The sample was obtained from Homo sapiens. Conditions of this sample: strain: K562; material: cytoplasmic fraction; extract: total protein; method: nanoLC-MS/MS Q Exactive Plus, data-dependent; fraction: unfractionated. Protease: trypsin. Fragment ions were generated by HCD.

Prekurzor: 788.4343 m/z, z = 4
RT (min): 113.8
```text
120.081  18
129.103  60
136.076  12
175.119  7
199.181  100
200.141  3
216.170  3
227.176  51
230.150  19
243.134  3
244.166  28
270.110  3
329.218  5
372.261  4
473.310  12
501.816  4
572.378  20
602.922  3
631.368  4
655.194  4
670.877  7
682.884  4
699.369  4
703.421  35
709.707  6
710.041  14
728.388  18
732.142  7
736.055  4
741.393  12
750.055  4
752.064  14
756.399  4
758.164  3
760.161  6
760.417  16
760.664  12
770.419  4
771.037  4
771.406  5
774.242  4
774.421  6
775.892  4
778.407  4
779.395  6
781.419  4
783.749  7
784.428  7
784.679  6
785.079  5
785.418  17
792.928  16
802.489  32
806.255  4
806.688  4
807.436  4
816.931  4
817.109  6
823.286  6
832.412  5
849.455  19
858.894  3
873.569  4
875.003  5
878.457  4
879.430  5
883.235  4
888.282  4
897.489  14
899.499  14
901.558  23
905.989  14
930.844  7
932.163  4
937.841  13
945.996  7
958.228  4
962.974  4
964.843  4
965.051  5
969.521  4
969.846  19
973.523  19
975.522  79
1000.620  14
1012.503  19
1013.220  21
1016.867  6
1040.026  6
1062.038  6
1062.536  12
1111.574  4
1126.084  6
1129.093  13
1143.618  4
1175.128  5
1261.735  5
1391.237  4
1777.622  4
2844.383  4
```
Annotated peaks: 244.166 = y2 +PK, 372.261 = y3 +K, 473.310 = y4 +T, 572.378 = y5 +V, 703.421 = y6 +M, 802.489 = y7 +V, 901.558 = y8 +V, 1000.620 = y9 +V, 1261.735 = y11 +NF, 631.368 = y11 2+, 975.522 = y25 3+, 1013.220 = y26 3+ +L, 760.161 = y26 4+, 227.176 = b2 +IL, 816.931 = b14 2+, 1175.128 = b20 2+, 783.749 = b20 3+, 129.103 = y1-H2O, 199.181 = a2, 230.150 = int TK, 329.218 = int VTK, 120.081 = immonium F, 136.076 = immonium Y, 760.417 = y26 4+ iso1, 760.664 = y26 4+ iso2
Best match: ILNDDTALKEYKIDEKNFVVVMVTKPK
Posterior probability: 90%
Runners-up: none close
Mods: none
Mass error: +1.1 ppm
Share of listed intensity explained: 53%
Protein: UV excision repair protein RAD23 homolog B (RAD23B, P54727)
Protein positions: 52-78
Protein's organism: Homo sapiens
Stretches of unproven order: N3-D14, E15-K16, N17-F18, P26-K27